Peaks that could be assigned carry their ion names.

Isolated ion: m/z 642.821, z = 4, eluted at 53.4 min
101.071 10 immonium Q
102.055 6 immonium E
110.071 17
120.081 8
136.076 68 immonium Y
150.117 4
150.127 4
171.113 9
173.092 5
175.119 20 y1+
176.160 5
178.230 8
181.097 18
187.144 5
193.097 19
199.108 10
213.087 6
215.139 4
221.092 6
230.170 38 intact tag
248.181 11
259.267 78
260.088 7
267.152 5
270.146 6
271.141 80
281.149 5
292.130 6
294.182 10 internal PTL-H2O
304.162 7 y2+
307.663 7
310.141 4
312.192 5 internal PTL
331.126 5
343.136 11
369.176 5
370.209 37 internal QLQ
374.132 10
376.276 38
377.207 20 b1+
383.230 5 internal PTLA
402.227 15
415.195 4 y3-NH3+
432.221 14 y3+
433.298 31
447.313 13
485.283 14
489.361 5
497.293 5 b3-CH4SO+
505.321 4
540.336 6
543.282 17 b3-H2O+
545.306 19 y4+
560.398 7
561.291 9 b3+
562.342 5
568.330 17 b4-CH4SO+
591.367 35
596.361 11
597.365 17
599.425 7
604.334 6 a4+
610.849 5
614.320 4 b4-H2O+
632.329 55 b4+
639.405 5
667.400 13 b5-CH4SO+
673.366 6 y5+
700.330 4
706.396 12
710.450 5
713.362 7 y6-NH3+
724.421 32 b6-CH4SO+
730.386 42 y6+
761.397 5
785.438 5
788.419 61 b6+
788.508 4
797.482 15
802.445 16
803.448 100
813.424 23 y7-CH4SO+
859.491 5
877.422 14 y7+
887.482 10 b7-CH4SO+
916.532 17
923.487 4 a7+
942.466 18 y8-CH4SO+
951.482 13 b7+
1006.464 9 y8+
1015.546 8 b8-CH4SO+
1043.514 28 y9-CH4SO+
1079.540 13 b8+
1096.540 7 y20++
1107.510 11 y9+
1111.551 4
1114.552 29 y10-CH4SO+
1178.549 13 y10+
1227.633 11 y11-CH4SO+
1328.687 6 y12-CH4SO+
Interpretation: (+229.16)-M(+15.99)PSAVGYQPTLATEM(+15.99)GQLQER
Reliability: 99%
Other candidates: none in contention
Mods: a TMT 6/10/11-plex tag on the N-terminus, oxidation on M1 and oxidation on M15
Molecular formula: C106[13C]4H179N28[15N]O37S2
Organism: Bacillus subtilis
Measured neutral mass: 2567.255 Da

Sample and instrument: Organism(s): Bacillus subtilis PY79. Sample conditions: strain: PY79; material: mature spores; extract: high pH reversed-phase peptide fraction; fraction: 2. The proteins had been digested by trypsin. Source instrument: Orbitrap Fusion.